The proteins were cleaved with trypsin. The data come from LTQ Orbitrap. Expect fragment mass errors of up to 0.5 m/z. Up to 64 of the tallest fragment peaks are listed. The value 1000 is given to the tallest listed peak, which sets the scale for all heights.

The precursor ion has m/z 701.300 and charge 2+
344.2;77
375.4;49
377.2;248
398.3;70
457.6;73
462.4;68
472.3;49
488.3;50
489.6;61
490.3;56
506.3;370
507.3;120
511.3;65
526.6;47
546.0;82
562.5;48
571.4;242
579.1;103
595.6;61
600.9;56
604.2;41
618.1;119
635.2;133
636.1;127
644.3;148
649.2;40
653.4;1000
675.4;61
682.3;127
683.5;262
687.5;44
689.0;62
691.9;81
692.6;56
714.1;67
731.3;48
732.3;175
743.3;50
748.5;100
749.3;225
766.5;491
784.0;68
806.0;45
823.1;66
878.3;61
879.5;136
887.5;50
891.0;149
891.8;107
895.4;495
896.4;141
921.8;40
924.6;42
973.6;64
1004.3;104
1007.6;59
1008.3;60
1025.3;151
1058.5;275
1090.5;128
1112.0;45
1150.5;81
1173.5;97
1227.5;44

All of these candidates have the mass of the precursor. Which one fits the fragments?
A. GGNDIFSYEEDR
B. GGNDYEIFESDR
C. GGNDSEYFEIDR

Answer: B
Looking at matched b and y ions, we get 8 for A, 14 for B and 6 for C.

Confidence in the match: confident, 99%
Peak identities: 653.4: y5; 895.4: y7; 766.5: y6; 506.3: y4; 1058.5: y8; 377.2: y3; 749.3: b7; 732.3: b7-17; 644.3: y10^2; 896.4: b8; 879.5: b8-17; 635.2: y5-18 or y10-18^2; 507.3: b5; 1173.5: y9; 344.2: b4; 1007.6: b9-18; 488.3: y4-18; 731.3: b7-18; 1227.5: b11